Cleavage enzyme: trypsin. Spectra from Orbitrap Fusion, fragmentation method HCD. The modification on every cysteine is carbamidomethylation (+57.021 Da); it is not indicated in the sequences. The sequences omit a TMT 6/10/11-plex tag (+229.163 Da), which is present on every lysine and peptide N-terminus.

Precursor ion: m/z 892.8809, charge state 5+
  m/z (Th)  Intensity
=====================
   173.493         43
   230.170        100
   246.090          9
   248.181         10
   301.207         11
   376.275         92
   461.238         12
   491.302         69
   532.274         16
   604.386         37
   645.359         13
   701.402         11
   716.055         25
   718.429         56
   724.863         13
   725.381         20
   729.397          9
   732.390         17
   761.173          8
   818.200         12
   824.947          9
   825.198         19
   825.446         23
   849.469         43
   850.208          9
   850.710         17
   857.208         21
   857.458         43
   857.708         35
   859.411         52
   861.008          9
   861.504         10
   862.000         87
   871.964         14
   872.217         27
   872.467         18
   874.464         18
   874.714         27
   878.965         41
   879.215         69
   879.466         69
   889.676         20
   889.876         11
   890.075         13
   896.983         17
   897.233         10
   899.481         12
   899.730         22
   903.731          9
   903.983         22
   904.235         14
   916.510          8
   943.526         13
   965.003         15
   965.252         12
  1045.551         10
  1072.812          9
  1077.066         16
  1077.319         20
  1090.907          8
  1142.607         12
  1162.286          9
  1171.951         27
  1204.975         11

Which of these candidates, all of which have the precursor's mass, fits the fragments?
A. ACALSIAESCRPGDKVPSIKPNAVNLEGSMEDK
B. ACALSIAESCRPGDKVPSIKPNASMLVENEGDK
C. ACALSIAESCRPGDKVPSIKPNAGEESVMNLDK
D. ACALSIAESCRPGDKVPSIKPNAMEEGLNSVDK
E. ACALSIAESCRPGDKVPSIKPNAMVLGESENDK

Which one? C, ACALSIAESCRPGDKVPSIKPNAGEESVMNLDK.

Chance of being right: 0.99
Annotation: 230.170 [cleaved tag], 301.207 [b1], 376.275 [y1], 461.238 [b2], 491.302 [y2], 532.274 [b3], 604.386 [y3], 645.359 [b4], 701.402 [y4-NH3], 718.429 [y4], 724.863 [b11^2], 725.381 [b16^3], 732.390 [b5], 849.469 [y5], 859.411 [b14^2], 916.510 [b7], 943.526 [b20^3], 1045.551 [b8], 1142.607 [b26^3]